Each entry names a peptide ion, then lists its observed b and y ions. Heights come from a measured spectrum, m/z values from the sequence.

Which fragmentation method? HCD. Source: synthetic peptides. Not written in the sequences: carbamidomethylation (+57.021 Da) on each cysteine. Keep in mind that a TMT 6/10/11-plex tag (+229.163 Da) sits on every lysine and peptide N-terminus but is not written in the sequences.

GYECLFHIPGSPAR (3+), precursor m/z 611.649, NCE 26
175.119	2	y1
292.661	2	y6 2+
417.733	5	y8 2+
487.262	2	y5
491.267	2	y9 2+
568.773	89	b7 2+
579.298	2	b3
584.315	100	y6
625.315	48	b8 2+
627.824	1	y11 2+
697.399	12	y7
739.328	3	b4
829.914	2	b13 2+
834.458	6	y8
852.412	8	b5
981.526	1	y9
999.481	18	b6
1136.540	2	b7

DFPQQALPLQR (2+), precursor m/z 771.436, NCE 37
175.119	34	y1
303.178	6	y2
345.197	100	b1
416.262	2	y3
492.266	49	b2
513.314	33	y4
525.806	1	y9 2+
589.318	6	b3
626.398	10	y5
697.436	12	y6
717.377	19	b4
825.494	10	y7
845.435	23	b5
916.473	35	b6
953.553	6	y8
1029.557	18	b7
1050.605	44	y9
1197.674	36	y10
1239.693	1	b9
1367.752	3	b10

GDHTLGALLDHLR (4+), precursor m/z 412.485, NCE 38
175.119	43	y1
213.135	21	y3 2+
270.142	42	b3 2+
270.648	13	y4 2+
287.192	6	b1
288.203	36	y2
320.666	37	b4 2+
327.190	4	y5 2+
377.208	5	b5 2+
402.219	100	b2
405.719	63	b6 2+
425.262	83	y3
441.238	15	b7 2+
447.761	2	y8 2+
539.278	28	b3
540.289	53	y4
640.325	5	b4
653.373	28	y5
766.457	8	y6
810.431	3	b6
837.494	4	y7
881.468	3	b7
894.516	13	y8
994.552	1	b8

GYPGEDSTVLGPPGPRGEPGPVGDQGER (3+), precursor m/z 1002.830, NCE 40
175.119	37	y1
287.192	58	b1
304.162	2	y2
361.183	7	y3
429.209	1	y8 2+
450.255	63	b2
489.242	100	y4
547.308	2	b3
604.329	6	b4
661.290	8	y6
725.855	2	y14 2+
733.372	12	b5
760.358	2	y7
802.892	2	y16 2+
848.399	32	b6
851.419	12	y17 2+
857.411	7	y8
879.930	11	y18 2+
905.470	2	b16 2+
914.433	4	y9
933.981	1	b17 2+
935.431	10	b7
936.472	10	y19 2+
986.006	4	y20 2+
998.502	8	b18 2+
1011.485	56	y10
1036.479	26	b8
1075.539	5	b20 2+
1080.046	33	y22 2+
1135.547	15	b9
1137.559	7	y23 2+
1140.528	2	y11
1173.600	2	b22 2+
1197.549	14	y12
1202.080	3	y24 2+
1230.591	6	y25 2+
1248.631	8	b10
1259.624	9	b24 2+
1279.118	20	y26 2+
1305.652	10	b11
1360.649	3	y27 2+
1402.705	1	b12
1416.686	6	b27 2+

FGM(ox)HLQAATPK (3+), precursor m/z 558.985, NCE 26
237.168	6	y2 2+
287.692	2	y3 2+
359.681	39	b4 2+
376.276	7	y1
416.223	37	b5 2+
422.758	4	y6 2+
434.260	2	b2
473.328	100	y2
479.300	2	y7 2+
480.252	76	b6 2+
515.771	59	b7 2+
547.830	2	y8 2+
551.289	48	b8 2+
574.376	33	y3
581.295	5	b3
601.813	27	b9 2+
645.413	37	y4
716.450	47	y5
718.354	24	b4
831.438	10	b5
844.509	27	y6
957.593	2	y7
1202.619	1	b9

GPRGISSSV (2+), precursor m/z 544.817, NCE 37
118.086	34	y1
205.118	100	y2
287.192	21	b1
292.150	13	y3
299.187	19	b4 2+
355.729	15	b5 2+
379.182	5	y4
384.244	4	b2
399.245	26	b6 2+
442.761	39	b7 2+
486.277	92	b8 2+
540.346	8	b3
549.288	1	y6
597.367	2	b4
710.451	3	b5
797.483	4	b6
802.442	8	y8
884.515	6	b7
971.547	5	b8

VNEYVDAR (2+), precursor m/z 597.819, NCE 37
175.119	14	y1
246.156	100	y2
329.239	9	b1
361.183	1	y3
443.282	5	b2
572.324	17	b3
623.315	4	y5
735.387	13	b4
834.456	5	b5
866.400	5	y7
949.483	33	b6

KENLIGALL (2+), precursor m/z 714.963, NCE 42
132.102	3	y1
245.186	11	y2
472.302	92	b4 2+
528.845	41	b5 2+
557.355	100	b6 2+
587.428	5	b1
592.874	23	b7 2+
649.416	2	b8 2+
716.471	3	b2
830.514	12	b3
943.598	6	b4
1056.682	2	b5
1113.703	5	b6
1184.740	2	b7

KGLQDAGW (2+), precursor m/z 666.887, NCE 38
205.097	6	y1
262.119	7	y2
443.300	11	b4 2+
500.813	100	b5 2+
536.332	13	b6 2+
564.843	12	b7 2+
587.428	3	b1
757.534	2	b3
885.592	1	b4
1000.619	4	b5
1128.678	1	b7

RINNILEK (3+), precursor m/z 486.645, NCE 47
193.639	21	b1 2+
250.181	4	b2 2+
307.203	24	b3 2+
364.224	52	b4 2+
376.276	100	y1
386.271	19	b1
420.766	20	b5 2+
477.308	7	b6 2+
499.355	10	b2
505.318	59	y2
613.398	15	b3
618.402	38	y3
727.441	33	b4
840.525	6	b5

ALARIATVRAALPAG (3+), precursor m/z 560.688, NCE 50
147.076	11	y2
244.129	97	y3
301.207	100	b1
321.218	36	b4 2+
357.213	11	y4
377.760	3	b5 2+
413.279	14	b6 2+
414.291	98	b2
428.256	17	y9 2+
463.803	45	b7 2+
485.328	50	b3
513.337	28	b8 2+
591.388	14	b9 2+
626.906	14	b10 2+
641.430	9	b4
662.425	3	b11 2+
754.457	5	y8
855.505	8	y9
926.542	17	y10
1025.667	5	b8
1039.626	11	y11

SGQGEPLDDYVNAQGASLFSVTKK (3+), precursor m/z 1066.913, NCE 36
317.202	6	b1
367.270	3	y2 2+
374.224	4	b2
376.276	19	y1
417.794	4	y3 2+
467.328	3	y4 2+
502.282	11	b3
510.845	8	y5 2+
559.304	7	b4
584.379	11	y6 2+
640.921	6	y7 2+
684.437	10	y8 2+
688.346	100	b5
719.955	5	y9 2+
733.534	9	y2
748.466	13	y10 2+
785.399	3	b6
812.495	10	y11 2+
834.581	25	y3
848.014	8	y12 2+
898.483	14	b7
905.035	10	y13 2+
933.650	11	y4
954.570	4	y14 2+
1013.510	25	b8
1020.682	32	y5
1036.101	7	y15 2+
1093.615	6	y16 2+
1128.537	57	b9
1151.128	3	y17 2+
1167.750	32	y6
1256.197	8	y19 2+
1280.834	12	y7
1291.600	30	b10
1349.229	2	y21 2+
1367.866	18	y8
1390.669	19	b11
1438.903	6	y9
1495.925	19	y10
1504.712	10	b12
1575.749	6	b13
1623.983	6	y11
1695.021	2	y12
1703.807	2	b14
1809.063	3	y13
1831.866	1	b16

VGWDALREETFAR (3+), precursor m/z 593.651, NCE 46
175.119	100	y1
246.156	13	y2
329.239	26	b1
386.260	27	b2
393.224	10	y3
454.733	2	y7 2+
494.272	21	y4
511.275	2	y8 2+
514.298	4	b7 2+
546.793	25	y9 2+
572.339	11	b3
578.819	2	b8 2+
604.307	1	y10 2+
623.315	14	y5
643.341	9	b9 2+
687.366	62	b4
693.864	3	b10 2+
725.857	3	y12 2+
752.357	17	y6
758.403	16	b5
767.399	1	b11 2+
802.917	2	b12 2+
871.488	3	b6